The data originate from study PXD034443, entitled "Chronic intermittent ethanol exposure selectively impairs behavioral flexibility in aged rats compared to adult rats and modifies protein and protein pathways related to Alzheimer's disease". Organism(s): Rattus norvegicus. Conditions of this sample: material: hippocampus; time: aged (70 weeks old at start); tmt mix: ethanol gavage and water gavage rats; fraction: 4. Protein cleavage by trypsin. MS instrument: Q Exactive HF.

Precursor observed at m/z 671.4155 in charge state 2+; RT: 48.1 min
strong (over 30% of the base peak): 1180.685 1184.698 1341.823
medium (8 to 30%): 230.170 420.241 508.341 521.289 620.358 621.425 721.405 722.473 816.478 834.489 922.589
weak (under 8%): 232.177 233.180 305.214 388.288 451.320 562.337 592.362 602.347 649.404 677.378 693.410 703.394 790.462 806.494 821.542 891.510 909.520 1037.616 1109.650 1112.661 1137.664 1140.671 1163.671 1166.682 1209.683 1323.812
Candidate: [TMTpro]-DTVTIGK[TMTpro] (near certain)
Mods: a TMTpro tag on the N-terminus and a TMTpro tag on K7 | Molecular formula: C47[13C]14H106N10[15N]4O18 | Monoisotopic mass: 1340.8161 Da | Mass error: +0.3 ppm | Cleavages seen: 6 of 6 | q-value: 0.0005 | Species: Rattus norvegicus | Residues whose order the peaks leave open: none
Assigned peaks: 451.320 y1, 508.341 y2, 621.425 y3, 722.473 y4, 821.542 y5, 922.589 y6, 420.241 b1, 521.289 b2, 620.358 b3, 721.405 b4, 834.489 b5, 891.510 b6, 602.347 b3-H2O, 703.394 b4-H2O, 816.478 b5-H2O, 592.362 a3, 693.410 a4, 806.494 a5, 1341.823 p, 305.214 tag ion